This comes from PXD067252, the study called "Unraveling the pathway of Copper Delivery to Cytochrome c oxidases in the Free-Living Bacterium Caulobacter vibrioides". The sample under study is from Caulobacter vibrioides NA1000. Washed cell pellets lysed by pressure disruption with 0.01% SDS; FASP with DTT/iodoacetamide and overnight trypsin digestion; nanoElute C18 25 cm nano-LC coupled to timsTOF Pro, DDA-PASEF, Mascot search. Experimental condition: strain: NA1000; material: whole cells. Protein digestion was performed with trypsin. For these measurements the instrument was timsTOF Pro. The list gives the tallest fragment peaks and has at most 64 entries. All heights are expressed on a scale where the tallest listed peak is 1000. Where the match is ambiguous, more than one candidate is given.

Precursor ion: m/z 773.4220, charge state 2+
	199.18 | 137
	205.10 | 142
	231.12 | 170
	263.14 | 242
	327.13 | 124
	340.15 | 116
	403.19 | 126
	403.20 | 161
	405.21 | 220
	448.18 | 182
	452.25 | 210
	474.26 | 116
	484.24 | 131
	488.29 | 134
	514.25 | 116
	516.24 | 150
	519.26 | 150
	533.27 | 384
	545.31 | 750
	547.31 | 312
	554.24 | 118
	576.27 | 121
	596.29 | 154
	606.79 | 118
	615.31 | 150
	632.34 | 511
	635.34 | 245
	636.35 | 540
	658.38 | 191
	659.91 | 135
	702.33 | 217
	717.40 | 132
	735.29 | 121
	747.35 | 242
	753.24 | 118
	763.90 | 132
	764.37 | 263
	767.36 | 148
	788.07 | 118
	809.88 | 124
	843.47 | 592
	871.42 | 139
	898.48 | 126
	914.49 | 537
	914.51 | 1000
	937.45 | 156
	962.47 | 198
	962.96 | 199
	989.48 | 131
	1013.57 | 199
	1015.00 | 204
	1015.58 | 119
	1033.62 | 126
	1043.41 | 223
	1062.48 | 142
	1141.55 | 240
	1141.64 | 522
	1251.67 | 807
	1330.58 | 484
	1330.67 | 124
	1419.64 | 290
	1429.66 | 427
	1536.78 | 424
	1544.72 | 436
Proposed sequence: LYQQVANAIADAIR, 99%
Calculated monoisotopic mass: 1544.8311 Da; Precursor error: -1.1 ppm; Share of listed intensity explained: 38%; Protein: GntR-family transcriptional regulator (CCNA_01037, A0A0H3C702); Order not shown by the fragments: L1-Y2, N7-A8, D11-R14
Marked peaks:
	199.18 | 137 = none
	205.10 | 142 = none
	231.12 | 170 = none
	263.14 | 242 = none
	327.13 | 124 = none
	340.15 | 116 = none
	403.19 | 126 = none
	403.20 | 161 = none
	405.21 | 220 = b3
	448.18 | 182 = none
	452.25 | 210 = none
	474.26 | 116 = y4
	484.24 | 131 = none
	488.29 | 134 = none
	514.25 | 116 = none
	516.24 | 150 = b4-17
	519.26 | 150 = none
	533.27 | 384 = b4
	545.31 | 750 = y5
	547.31 | 312 = none
	554.24 | 118 = none
	576.27 | 121 = none
	596.29 | 154 = none
	606.79 | 118 = none
	615.31 | 150 = b5-17
	632.34 | 511 = b5
	635.34 | 245 = y12^2
	636.35 | 540 = none
	658.38 | 191 = y6
	659.91 | 135 = none
	702.33 | 217 = none
	717.40 | 132 = none
	735.29 | 121 = none
	747.35 | 242 = none
	753.24 | 118 = none
	763.90 | 132 = none
	764.37 | 263 = none
	767.36 | 148 = none
	788.07 | 118 = none
	809.88 | 124 = none
	843.47 | 592 = y8
	871.42 | 139 = b8-17
	898.48 | 126 = none
	914.49 | 537 = none
	914.51 | 1000 = y9
	937.45 | 156 = none
	962.47 | 198 = none
	962.96 | 199 = none
	989.48 | 131 = none
	1013.57 | 199 = y10
	1015.00 | 204 = none
	1015.58 | 119 = none
	1033.62 | 126 = none
	1043.41 | 223 = none
	1062.48 | 142 = none
	1141.55 | 240 = none
	1141.64 | 522 = y11
	1251.67 | 807 = y12-18
	1330.58 | 484 = none
	1330.67 | 124 = none
	1419.64 | 290 = none
	1429.66 | 427 = none
	1536.78 | 424 = none
	1544.72 | 436 = none